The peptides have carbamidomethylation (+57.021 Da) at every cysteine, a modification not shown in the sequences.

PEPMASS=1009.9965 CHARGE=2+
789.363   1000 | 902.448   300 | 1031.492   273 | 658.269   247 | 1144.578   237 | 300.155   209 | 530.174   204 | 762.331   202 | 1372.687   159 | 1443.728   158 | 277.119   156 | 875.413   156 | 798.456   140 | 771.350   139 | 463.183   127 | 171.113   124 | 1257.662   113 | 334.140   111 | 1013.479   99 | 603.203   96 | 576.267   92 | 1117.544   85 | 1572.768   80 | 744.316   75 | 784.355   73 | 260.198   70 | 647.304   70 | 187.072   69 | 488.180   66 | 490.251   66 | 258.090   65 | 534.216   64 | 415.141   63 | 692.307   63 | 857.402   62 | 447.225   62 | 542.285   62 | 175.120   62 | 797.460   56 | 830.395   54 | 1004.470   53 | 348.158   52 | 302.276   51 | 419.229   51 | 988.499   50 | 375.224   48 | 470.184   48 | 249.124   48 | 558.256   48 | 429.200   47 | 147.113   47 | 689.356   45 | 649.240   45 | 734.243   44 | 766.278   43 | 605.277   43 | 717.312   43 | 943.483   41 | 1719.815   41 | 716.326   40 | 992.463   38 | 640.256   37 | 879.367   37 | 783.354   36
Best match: IGEFEADLIELPSDDDKL
Confidence: 0.99
PTMs: none
Precursor mass error: +2.6 ppm
Bonds covered: 15 of 17
Protein: Uncharacterized protein (Esi_0012_0033, D8LDF5)
Residues: 333-350
Species: Ectocarpus siliculosus
Order not fixed by the main ion series: I1-G2, K17-L18
Annotation: 789.363 y7; 902.448 y8; 1031.492 y9; 658.269 internal-PSDDDK; 1144.578 y10; 300.155 b3; 530.174 internal-PSDDD; 762.331 b7; 1372.687 y12; 1443.728 y13; 277.119 internal-EF; 875.413 b8; 771.350 y7-H2O; 463.183 internal-GEFE; 171.113 b2; 1257.662 y11; 334.140 internal-GEF; 1013.479 y9-H2O; 576.267 b5; 1117.544 b10; 1572.768 y14; 744.316 b7-H2O; 260.198 y2; 647.304 b6; 187.072 internal-GE; 490.251 y4; 692.307 y6; 857.402 b8-H2O; 447.225 b4; 348.158 internal-FEA; 419.229 a4; 988.499 b9; 375.224 y3; 249.124 internal-EF-CO; 558.256 b5-H2O; 429.200 internal-EADL; 605.277 y5; 1719.815 y15

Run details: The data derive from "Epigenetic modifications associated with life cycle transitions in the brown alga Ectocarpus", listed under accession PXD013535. Sampled organism(s): Ectocarpus siliculosus. Histones acid-extracted from isolated nuclei, TCA-precipitated, separated on 14% SDS-PAGE; bands excised and digested with trypsin/LysC (or chymotrypsin, ArgC, elastase); nanoLC-MS/MS on Q Exactive HF-X or TripleTOF 6600, Mascot search. Sample details: strain: Ec32; material: histones from isolated nuclei; extract: acid-extracted histones, SDS-PAGE gel band, protease digest. Enzyme used for proteolysis: trypsin. These are HCD spectra acquired on Q Exactive HF-X.